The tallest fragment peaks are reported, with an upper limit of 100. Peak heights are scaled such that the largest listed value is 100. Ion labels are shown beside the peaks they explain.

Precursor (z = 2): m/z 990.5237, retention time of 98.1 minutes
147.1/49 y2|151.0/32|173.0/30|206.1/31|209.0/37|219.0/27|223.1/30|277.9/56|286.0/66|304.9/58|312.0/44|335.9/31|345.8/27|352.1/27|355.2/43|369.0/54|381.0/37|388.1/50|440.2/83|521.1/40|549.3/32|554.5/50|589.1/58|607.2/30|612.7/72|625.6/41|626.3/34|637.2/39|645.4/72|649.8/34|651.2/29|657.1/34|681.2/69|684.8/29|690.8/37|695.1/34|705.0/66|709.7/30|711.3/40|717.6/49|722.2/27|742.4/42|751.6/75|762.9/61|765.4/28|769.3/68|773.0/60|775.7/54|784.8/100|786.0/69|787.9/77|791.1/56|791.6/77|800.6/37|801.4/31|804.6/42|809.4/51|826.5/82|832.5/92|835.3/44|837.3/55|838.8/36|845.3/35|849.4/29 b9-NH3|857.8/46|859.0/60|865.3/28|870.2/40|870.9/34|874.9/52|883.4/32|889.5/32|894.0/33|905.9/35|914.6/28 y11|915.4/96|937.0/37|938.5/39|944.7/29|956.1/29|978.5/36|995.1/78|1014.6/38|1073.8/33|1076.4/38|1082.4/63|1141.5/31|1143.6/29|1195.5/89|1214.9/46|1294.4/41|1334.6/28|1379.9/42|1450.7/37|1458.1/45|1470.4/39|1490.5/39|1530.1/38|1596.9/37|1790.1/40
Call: LLAALAAKNAEGAPAEAEAAGA - 0.60

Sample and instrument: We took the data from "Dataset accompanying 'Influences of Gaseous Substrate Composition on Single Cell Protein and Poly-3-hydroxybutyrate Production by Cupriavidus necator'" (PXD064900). Organism: Cupriavidus necator H16. Experimental condition: strain: H16 (ATCC 17699); material: cell pellet; medium: defined minimal medium DSM 55 modified. For digestion, trypsin was used. Analysis was carried out on Orbitrap Fusion Lumos. Expect fragment mass errors of up to 0.5 m/z.